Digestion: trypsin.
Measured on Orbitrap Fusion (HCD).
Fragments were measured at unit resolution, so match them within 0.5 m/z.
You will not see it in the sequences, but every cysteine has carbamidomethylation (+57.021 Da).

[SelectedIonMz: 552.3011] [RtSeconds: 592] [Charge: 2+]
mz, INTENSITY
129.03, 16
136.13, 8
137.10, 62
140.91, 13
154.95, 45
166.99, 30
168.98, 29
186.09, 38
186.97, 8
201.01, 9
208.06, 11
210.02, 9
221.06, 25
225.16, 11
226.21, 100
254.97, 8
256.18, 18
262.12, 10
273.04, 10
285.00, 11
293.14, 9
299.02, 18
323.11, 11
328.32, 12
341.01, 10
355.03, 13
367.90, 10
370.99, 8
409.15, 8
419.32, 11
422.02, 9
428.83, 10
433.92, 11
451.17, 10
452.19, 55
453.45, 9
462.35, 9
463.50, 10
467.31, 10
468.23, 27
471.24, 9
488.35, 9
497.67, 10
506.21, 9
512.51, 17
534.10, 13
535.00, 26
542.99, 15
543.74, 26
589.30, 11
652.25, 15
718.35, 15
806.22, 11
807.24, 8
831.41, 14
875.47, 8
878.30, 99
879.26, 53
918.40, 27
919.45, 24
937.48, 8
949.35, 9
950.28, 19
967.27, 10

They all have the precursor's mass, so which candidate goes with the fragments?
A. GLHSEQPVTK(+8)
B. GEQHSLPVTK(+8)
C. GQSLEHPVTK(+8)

Which one? C, GQSLEHPVTK(+8). Matched b and y fragment ions: 7 for A, 7 for B and 12 for C.

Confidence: 0.99
Marked peaks: 137.10 is y1-H2O, 154.95 is y1, 168.98 is b2-NH3, 186.09 is b2, 254.97 is b3-H2O, 256.18 is y2, 273.04 is b3, 355.03 is y3, 452.19 is y4, 589.30 is y5, 652.25 is b6, 718.35 is y6, 831.41 is y7, 918.40 is y8, 949.35 is b9